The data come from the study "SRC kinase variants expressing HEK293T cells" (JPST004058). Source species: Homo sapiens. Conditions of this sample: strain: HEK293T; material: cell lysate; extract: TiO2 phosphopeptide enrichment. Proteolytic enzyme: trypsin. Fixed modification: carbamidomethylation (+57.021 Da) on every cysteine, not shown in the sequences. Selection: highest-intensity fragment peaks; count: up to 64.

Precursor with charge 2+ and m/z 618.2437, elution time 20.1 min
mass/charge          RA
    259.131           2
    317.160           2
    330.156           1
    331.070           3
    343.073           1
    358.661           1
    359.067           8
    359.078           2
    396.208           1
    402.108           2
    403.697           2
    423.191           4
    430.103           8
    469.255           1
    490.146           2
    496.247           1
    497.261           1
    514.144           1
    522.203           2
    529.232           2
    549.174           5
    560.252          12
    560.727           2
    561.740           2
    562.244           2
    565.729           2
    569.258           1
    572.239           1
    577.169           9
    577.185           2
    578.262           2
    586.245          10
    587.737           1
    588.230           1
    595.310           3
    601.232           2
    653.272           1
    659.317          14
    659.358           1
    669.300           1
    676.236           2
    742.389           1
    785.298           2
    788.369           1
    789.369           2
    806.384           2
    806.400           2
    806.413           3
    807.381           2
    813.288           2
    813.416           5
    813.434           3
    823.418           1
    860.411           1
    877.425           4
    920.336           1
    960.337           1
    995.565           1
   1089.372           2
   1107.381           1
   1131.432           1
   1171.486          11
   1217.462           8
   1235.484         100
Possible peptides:
* DY[Phospho]AFVHM[Oxidation]EK [0.99]
Modifications: phosphorylation on Y2 and oxidation on M7; Chemical formula: C52H75N12O19PS; Intensity explained: 72%; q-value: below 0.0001; From protein: RNA-binding protein 14 (RBM14, Q96PK6); Protein positions: 113-121; Taxon: Homo sapiens; Neutral mass: 1234.473 Da; Stretches of unproven order: none
Fragment annotation: 423.19 = y3; 560.25 = y4; 659.32 = y5; 330.16 = y5++; 806.38 = y6; 403.70 = y6++; 877.43 = y7; 560.73 = y8++; 359.07 = b2; 430.10 = b3; 577.17 = b4; 676.24 = b5; 813.29 = b6; 960.34 = b7; 1089.37 = b8; 259.13 = y2-NH3; 742.39 = y6-CH4SO; 788.37 = y6-H2O; 789.37 = y6-NH3; 860.41 = y7-NH3; 331.07 = a2; 402.11 = a3; 549.17 = a4; 785.30 = a6; 569.26 = precursor-H3PO4++; 586.25 = precursor-CH4SO++; 1235.48 = precursor; 807.38 = y6 13C